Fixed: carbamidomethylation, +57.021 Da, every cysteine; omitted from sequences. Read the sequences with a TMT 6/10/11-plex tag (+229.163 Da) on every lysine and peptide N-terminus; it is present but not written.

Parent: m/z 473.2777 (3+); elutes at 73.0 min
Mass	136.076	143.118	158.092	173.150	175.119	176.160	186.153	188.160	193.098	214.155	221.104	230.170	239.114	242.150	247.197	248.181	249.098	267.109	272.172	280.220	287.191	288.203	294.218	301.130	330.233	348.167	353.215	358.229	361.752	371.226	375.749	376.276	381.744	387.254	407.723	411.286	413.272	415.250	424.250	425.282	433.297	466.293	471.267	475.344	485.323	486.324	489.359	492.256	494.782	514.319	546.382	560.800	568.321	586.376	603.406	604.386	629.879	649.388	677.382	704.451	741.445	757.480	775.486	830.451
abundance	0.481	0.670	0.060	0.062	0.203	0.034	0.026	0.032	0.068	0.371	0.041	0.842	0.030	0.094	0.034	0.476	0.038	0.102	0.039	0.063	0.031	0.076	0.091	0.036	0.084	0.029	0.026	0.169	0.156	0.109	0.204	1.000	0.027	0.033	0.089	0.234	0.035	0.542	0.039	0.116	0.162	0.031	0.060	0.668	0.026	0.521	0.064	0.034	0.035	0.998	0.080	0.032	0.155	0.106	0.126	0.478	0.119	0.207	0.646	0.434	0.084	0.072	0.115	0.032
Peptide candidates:
* GAGVYHEVK - 99%
From protein: Cartilage intermediate layer protein 2 (CILP2, Q8IUL8)
Stretches of unproven order: none
Annotated peaks: 376.276 -> y1 | 475.344 -> y2 | 604.386 -> y3 | 741.445 -> y4 | 371.226 -> y4²⁺ | 287.191 -> b1 | 358.229 -> b2 | 415.250 -> b3 | 514.319 -> b4 | 677.382 -> b5 | 407.723 -> b6²⁺ | 586.376 -> y3-H2O | 330.233 -> a2 | 387.254 -> a3 | 486.324 -> a4 | 649.388 -> a5 | 239.114 -> internal HE-CO | 249.098 -> internal HE-H2O | 267.109 -> internal HE | 301.130 -> internal YH | 136.076 -> Y immonium | 230.170 -> cleaved tag

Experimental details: The material is from Homo sapiens. Sample conditions: material: lung tissue; clinical group: never-smoker lung adenocarcinoma without EGFR or ALK alteration; extract: tryptic peptides, high-pH reversed-phase fraction, global proteome; fraction: 12. The proteins were cleaved with trypsin. Fragmentation was carried out by HCD, with Q Exactive as the instrument.